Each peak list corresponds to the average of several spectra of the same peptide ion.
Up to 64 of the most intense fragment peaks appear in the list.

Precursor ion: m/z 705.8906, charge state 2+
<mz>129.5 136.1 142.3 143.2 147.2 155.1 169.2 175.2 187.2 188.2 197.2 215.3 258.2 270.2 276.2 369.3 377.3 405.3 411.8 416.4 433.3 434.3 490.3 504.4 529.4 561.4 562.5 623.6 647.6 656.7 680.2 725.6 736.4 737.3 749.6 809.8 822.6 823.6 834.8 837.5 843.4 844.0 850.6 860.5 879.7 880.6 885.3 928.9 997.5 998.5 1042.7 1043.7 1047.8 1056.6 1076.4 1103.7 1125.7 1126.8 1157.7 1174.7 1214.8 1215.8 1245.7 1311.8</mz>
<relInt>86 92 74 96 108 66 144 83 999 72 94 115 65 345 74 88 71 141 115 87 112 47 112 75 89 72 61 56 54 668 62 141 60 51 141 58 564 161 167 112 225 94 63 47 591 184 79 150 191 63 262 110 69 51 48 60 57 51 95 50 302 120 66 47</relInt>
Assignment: VPGDYGPPVLGAIR
Match probability: 0.99
Elemental formula: C65H103N17O18
Calculated mass: 1409.7667 Da
Intensity explained: 51%
Bond coverage: 10 of 13
Residues whose order the peaks leave open: P8-V9, G11-I13
Fragment assignments:
- y1, 175.2
- y4, 416.4
- y5, 529.4
- y7, 725.6
- y8, 822.6
- y8 2+, 411.8
- y9, 879.7
- y10, 1042.7
- y11, 1157.7
- y12, 1214.8
- y13, 1311.8
- y13 2+, 656.7
- b2, 197.2
- b4, 369.3
- y2-H2O, 270.2
- a2, 169.2
- a5, 504.4
- a6, 561.4
- immonium Y, 136.1
- y8 isotope, 823.6
- y9 isotope, 880.6
- y10 isotope, 1043.7
- y12 isotope, 1215.8

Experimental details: Species of origin: Zea mays. The spectra were recorded with HCD fragmentation. Low-resolution MS/MS; allow 0.5 m/z on fragment masses.